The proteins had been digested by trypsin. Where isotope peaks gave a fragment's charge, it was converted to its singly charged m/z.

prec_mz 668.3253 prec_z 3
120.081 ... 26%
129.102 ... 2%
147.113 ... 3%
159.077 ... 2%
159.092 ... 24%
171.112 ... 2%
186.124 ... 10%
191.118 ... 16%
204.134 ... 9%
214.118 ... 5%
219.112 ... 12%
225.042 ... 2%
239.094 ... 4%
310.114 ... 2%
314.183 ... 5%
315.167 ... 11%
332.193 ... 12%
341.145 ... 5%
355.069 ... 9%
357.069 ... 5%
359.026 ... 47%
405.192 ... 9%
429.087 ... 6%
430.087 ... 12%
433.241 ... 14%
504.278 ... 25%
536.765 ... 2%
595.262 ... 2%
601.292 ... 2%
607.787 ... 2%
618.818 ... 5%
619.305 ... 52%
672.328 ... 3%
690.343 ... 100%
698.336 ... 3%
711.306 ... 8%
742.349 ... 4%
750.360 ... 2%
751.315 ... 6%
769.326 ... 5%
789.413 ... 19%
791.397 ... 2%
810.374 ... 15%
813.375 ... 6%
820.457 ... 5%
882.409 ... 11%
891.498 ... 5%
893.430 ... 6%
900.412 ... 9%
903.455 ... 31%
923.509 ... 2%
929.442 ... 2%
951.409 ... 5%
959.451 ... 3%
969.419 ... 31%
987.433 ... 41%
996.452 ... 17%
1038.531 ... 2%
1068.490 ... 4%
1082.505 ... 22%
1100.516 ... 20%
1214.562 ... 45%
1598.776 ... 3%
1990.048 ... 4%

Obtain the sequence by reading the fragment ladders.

Precursor record: m/z 668.3253 | charge 3+ | neutral mass 2001.954 Da.

We read the y series from the C-terminus, starting from water plus a proton (19.018):
y1 147.113: +128.095 = K
y2 204.134: +57.021 = G
y3 332.193: +128.059 = Q
y4 433.241: +101.048 = T
y5 504.278: +71.037 = A
y6 619.305: +115.027 = D
y7 690.343: +71.038 = A
y8 789.413: +99.070 = V
y9 903.455: +114.042 = N
y(n) 1598.776: +695.321 = a gap, left open
From the final y ion to the full peptide (MH+): 404.19 = a gap, left open

With a proton (1.007) as the starting point, the b ladder from the N-terminus reads:
b2 219.112: +218.105 = a gap that may be A + F (this step gives no order)
b3 405.192: +186.080 = W
b(n) 698.336: +293.144 = a gap that may be H + R (this step gives no order)
b(n) 813.375: +115.039 = D
b(n) 987.433: +174.058 = maybe S + S
b(n) 1100.516: +113.083 = L/I
b(n) 1214.562: +114.046 = N

Sequence with mass gaps: [gap 218.105]W[gap 293.144]D[gap 174.058]LNVADATQGK. I and L are not distinguished.

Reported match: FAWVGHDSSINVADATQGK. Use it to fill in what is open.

FA weighs 218.106, for the gap of 218.105.
VGH weighs 293.149, for the gap of 293.144.
SS weighs 174.064, for the gap of 174.058.
Its calculated mass is 2001.954 Da, and the precursor gives 2001.954.

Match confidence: 0.99
Labelled peaks:
120.081: Imm-F
129.102: y_1-18
147.113: y_1
159.092: Imm-W
171.112: internal VA
186.124: y_2-18
191.118: a_2
204.134: y_2
214.118: internal NV
219.112: b_2
310.114: internal GHD
314.183: y_3-18
315.167: y_3-17
332.193: y_3
405.192: b_3
433.241: y_4
504.278: y_5
601.292: y_6-18
607.787: b_11^2
619.305: y_6
672.328: y_7-18
690.343: y_7
698.336: b_6
789.413: y_8
813.375: b_7
903.455: y_9
969.419: b_9-18
987.433: b_9
1082.505: b_10-18
1100.516: b_10
1214.562: b_11
1598.776: y_16